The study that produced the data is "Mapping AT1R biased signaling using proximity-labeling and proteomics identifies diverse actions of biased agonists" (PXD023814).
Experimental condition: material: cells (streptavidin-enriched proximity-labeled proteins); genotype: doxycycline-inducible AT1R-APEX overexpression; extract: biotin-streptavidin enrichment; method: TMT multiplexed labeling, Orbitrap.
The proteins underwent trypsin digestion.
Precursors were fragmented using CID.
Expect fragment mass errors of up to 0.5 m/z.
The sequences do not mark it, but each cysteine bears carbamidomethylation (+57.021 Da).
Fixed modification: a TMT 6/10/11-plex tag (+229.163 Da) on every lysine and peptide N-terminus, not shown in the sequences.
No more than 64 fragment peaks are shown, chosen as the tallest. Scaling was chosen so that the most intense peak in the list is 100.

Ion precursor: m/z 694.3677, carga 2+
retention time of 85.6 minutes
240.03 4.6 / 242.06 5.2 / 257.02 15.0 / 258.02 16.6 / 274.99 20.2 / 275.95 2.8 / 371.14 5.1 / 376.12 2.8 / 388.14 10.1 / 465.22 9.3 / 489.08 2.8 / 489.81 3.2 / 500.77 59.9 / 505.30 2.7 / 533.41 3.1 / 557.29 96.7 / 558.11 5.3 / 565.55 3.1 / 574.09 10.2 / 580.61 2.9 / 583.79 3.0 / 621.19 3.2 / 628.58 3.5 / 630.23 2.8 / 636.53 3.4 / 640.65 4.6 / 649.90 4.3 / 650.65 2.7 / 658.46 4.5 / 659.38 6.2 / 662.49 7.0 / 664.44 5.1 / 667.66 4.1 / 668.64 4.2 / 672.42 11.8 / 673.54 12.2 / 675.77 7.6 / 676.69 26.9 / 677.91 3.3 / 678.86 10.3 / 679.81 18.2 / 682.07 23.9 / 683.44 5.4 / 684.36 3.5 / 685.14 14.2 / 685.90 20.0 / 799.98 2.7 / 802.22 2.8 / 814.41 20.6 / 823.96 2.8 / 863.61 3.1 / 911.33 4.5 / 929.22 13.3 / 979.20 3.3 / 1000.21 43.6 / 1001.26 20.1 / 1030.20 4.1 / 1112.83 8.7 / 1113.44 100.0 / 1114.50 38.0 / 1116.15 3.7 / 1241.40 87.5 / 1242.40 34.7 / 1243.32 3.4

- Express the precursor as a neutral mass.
  (m/z − 1.00728) × 2 = 1386.721 Da.

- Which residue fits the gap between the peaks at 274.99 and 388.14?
  The difference is 113.15, which corresponds to leucine or isoleucine (L/I), residue mass 113.08.

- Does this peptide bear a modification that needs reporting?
  Negative.

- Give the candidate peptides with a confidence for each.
  LNDLEDALQQ
Reliability: 0.99
Lower-ranked matches: none

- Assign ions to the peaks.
    274.99 y2
  388.14 y3
  574.09 y5
  814.41 b5
  929.22 b6
  1000.21 b7
  1113.44 b8
  1241.40 b9
  257.02 y2-H2O
  258.02 y2-NH3
  371.14 y3-NH3
  911.33 b6-H2O
  1001.26 b7 M+1
  1114.50 b8 M+1
  1242.40 b9 M+1

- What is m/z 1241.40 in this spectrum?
  The ion observed at m/z 1241.40 is b9. It represents the first 9 residues (LNDLEDALQ), charge 1+.

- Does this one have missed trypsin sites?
  Zero.